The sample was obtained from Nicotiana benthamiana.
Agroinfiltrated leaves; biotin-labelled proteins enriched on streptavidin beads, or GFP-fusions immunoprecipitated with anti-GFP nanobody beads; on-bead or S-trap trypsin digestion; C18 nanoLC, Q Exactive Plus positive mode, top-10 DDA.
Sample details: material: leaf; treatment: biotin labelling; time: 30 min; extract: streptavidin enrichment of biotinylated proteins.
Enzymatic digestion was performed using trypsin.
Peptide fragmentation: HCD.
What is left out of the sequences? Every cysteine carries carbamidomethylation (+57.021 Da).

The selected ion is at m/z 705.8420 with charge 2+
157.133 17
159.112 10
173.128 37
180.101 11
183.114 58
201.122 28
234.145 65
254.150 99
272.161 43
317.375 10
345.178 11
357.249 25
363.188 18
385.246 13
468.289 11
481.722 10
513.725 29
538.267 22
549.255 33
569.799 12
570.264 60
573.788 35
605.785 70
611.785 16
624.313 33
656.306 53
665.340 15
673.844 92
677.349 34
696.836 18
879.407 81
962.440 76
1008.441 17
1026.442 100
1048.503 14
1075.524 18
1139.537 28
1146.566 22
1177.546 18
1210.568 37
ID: VTAIM[+15.9949]SDKGEESK
Confidence: 99%
Modifications: oxidation on M5
Calculated monoisotopic mass: 1409.6708 Da
Precursor mass error: -1.0 ppm
Intensity explained: 92%
Cleavages seen: 9 of 12
Peak identities: a2 173.128; b2-H2O 183.114; b2 201.122; y2 234.145; b3-H2O 254.150; b3 272.161; y3-H2O 345.178; a4 357.249; y3 363.188; b4 385.246; y9(2+) 513.725; y10-CH4SO(2+) 538.267; y5 549.255; y10(2+) 570.264; y11-CH4SO(2+) 573.788; y11(2+) 605.785; y12-CH4SO(2+) 624.313; y12(2+) 656.306; prec-CH4SO(2+) 673.844; y6 677.349; prec-H2O(2+) 696.836; y8 879.407; y9-CH4SO 962.440; y9-H2O 1008.441; y9 1026.442; b10 1048.503; y10-CH4SO 1075.524; y10 1139.537; y11-CH4SO 1146.566; b11 1177.546; y11 1210.568